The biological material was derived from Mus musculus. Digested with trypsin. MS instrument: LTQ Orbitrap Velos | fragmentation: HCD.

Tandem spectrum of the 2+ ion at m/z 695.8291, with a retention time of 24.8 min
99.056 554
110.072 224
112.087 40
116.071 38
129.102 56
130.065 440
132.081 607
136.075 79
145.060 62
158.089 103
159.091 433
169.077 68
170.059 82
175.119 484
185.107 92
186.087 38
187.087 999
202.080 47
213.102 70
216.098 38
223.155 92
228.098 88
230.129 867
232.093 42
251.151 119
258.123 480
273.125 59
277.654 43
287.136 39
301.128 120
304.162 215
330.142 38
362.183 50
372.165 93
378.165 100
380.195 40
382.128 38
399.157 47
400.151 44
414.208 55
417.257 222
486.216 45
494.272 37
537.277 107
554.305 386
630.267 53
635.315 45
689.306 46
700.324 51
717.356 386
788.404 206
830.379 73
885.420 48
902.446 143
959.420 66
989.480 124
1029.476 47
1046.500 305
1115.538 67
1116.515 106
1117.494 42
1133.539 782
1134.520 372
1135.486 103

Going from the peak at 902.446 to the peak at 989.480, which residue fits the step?
The gap amounts to 87.034; the matching residue is serine (S) at residue mass 87.032.

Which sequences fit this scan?
1) AWSGSNAYHIER [99%]

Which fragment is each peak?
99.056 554 n/a
110.072 224 immonium H
112.087 40 immonium R-NH3
116.071 38 n/a
129.102 56 n/a
130.065 440 n/a
132.081 607 n/a
136.075 79 immonium Y
145.060 62 SG internal
158.089 103 n/a
159.091 433 immonium W
169.077 68 n/a
170.059 82 n/a
175.119 484 y1+
185.107 92 n/a
186.087 38 NA internal
187.087 999 n/a
202.080 47 SN internal
213.102 70 n/a
216.098 38 n/a
223.155 92 HI-CO internal
228.098 88 n/a
230.129 867 a2+
232.093 42 SGS internal
251.151 119 HI internal
258.123 480 b2+
273.125 59 n/a
277.654 43 n/a
287.136 39 y2-NH3+
301.128 120 YH internal
304.162 215 y2+
330.142 38 GSNA internal
362.183 50 HIE-H2O internal
372.165 93 AYH internal
378.165 100 n/a
380.195 40 HIE internal
382.128 38 n/a
399.157 47 n/a
400.151 44 n/a
414.208 55 n/a
417.257 222 n/a
486.216 45 n/a
494.272 37 n/a
537.277 107 y4-NH3+
554.305 386 y4+
630.267 53 n/a
635.315 45 n/a
689.306 46 n/a
700.324 51 n/a
717.356 386 n/a
788.404 206 y6+
830.379 73 n/a
885.420 48 y7-NH3+
902.446 143 y7+
959.420 66 n/a
989.480 124 y8+
1029.476 47 y9-NH3+
1046.500 305 y9+
1115.538 67 n/a
1116.515 106 y10-NH3+
1117.494 42 n/a
1133.539 782 y10+
1134.520 372 n/a
1135.486 103 n/a

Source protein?
Beta-crystallin A1 (Cryba1, P02525), residues 81 to 92.

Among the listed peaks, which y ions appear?
y1, y2, y4, y6, y7, y8, y9 and y10.